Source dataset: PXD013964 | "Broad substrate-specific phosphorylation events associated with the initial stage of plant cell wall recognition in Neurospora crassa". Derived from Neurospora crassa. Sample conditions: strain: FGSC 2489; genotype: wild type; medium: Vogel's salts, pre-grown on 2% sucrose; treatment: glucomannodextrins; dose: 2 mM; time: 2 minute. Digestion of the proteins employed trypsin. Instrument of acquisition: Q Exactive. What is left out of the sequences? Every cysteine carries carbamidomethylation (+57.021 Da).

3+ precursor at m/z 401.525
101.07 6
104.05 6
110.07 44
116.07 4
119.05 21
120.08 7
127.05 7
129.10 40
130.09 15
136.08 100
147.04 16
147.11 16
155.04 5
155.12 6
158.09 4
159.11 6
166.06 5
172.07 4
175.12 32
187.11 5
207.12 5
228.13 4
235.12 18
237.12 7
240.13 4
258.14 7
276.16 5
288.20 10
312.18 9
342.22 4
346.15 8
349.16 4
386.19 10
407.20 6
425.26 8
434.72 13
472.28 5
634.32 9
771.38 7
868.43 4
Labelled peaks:
147.11  y1
276.16  y2
407.20  y3
634.32  y5
771.38  y6
386.19  y6++
868.43  y7
434.72  y7++
129.10  y1-H2O
130.09  y1-NH3
258.14  y2-H2O
172.07  internal GN
207.12  internal PH-CO
228.13  internal NI
235.12  internal PH
349.16  internal NPH
104.05  immonium M
110.07  immonium H
136.08  immonium Y
Best candidate: YGNPHNIMEK (high, 99%)
Molecular formula: C52H79N15O16S; Backbone bonds with an ion: 6 of 9; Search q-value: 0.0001; Taxon: Neurospora crassa; Neutral mass: 1201.553 Da; Stretches of unproven order: Y1-N3, N6-I7